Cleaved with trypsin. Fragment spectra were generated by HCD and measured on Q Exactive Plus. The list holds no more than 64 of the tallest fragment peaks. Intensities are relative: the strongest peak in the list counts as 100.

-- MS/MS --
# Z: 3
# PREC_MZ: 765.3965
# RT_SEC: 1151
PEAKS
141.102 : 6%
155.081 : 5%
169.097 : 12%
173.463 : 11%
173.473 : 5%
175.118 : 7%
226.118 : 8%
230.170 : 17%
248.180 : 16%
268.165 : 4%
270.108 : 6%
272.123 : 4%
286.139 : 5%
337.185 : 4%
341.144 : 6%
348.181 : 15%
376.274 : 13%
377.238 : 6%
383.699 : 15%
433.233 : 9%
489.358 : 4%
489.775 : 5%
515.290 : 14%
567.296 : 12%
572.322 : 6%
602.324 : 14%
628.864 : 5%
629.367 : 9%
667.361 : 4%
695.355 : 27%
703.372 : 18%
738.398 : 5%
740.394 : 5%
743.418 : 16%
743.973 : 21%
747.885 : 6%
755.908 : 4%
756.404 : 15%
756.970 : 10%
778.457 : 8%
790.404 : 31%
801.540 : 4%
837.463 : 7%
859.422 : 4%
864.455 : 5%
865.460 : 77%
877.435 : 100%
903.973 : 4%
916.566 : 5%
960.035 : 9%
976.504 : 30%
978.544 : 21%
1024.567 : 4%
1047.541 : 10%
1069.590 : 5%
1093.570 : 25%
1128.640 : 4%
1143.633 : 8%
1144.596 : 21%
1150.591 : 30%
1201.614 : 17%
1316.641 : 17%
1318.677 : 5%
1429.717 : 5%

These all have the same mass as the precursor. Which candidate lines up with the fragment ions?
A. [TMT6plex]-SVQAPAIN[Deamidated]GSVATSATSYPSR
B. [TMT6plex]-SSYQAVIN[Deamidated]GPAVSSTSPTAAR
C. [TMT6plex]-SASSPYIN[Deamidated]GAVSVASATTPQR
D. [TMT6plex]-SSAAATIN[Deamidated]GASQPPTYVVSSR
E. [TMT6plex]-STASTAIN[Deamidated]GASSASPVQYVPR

[TMT6plex]-SSYQAVIN[Deamidated]GPAVSSTSPTAAR, choice B. Matched fragment ions of the b and y series: 1 for A, 20 for B, 3 for C, 2 for D and 3 for E.

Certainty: 99%
Annotated peaks:
ion	m/z
internal PA-28	141.102
internal GP	155.081
internal PA	169.097
y1	175.118
internal GPA	226.118
cleaved tag	230.170
internal PAV	268.165
internal N[Deamidated]GP	270.108
internal IN[Deamidated]G	286.139
internal N[Deamidated]GPA	341.144
y5	515.290
b3	567.296
y6	602.324
a4	667.361
b4	695.355
y7	703.372
y8	790.404
a6	837.463
y9-18	859.422
y18^2+	864.455
b6	865.460
y9	877.435
y10	976.504
b7	978.544
y11	1047.541
b8	1093.570
y12	1144.596
b9	1150.591
y13	1201.614
y14	1316.641
b11	1318.677
y15	1429.717